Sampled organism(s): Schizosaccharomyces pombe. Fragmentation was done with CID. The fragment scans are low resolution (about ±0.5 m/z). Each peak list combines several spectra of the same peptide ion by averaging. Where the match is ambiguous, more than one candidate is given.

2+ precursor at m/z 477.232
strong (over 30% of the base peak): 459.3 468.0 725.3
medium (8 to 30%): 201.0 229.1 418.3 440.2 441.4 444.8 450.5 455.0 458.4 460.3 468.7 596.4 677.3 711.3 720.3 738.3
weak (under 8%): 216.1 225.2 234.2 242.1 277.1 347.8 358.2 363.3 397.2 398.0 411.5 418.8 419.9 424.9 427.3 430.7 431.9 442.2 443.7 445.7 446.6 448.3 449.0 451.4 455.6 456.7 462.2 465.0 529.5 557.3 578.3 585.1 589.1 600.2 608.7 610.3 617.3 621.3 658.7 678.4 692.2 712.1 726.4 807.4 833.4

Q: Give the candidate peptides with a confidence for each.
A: DIEQAYSK [0.99]

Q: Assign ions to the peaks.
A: 234.2 is y2; 397.2 is y3; 596.4 is y5; 725.3 is y6; 229.1 is b2; 358.2 is b3; 557.3 is b5; 720.3 is b6; 807.4 is b7; 216.1 is y2-18; 578.3 is y5-18; 201.0 is a2; 726.4 is y6 isotope